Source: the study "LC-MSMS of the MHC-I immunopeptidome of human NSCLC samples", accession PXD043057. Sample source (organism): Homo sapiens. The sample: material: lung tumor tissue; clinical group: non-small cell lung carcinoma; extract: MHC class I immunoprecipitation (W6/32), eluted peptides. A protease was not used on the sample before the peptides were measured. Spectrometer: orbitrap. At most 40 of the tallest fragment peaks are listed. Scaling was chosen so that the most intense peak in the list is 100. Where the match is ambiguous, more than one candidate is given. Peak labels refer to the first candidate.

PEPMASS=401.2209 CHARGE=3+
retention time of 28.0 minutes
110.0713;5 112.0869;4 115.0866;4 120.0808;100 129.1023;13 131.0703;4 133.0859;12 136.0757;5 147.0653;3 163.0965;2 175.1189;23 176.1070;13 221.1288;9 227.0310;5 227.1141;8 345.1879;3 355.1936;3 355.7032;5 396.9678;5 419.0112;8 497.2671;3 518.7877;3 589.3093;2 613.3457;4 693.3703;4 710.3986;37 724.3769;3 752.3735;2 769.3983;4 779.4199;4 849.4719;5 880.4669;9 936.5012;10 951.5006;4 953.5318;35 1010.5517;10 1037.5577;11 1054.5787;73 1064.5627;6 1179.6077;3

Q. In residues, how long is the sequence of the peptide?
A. It contains 9 residues.

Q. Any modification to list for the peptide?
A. None.

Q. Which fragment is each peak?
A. y(1) +R = 175.1189, y(4) +FYK = 613.3457, y(5) +P = 710.3986, y(5)++ = 355.7032, y(7) +SR = 953.5318, y(8) +T = 1054.5787, b(5) = 589.3093, y(5)-NH3 = 693.3703, y(6)-NH3 = 849.4719, y(7)-NH3 = 936.5012, y(8)-NH3 = 1037.5577, y(8)-H2O++ = 518.7877, a(2) = 221.1288, int(TSR) = 345.1879, Imm-R-NH3 = 112.0869, Imm-F = 120.0808, Imm-Y = 136.0757

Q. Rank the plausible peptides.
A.
* FTSRPFYKR, almost certain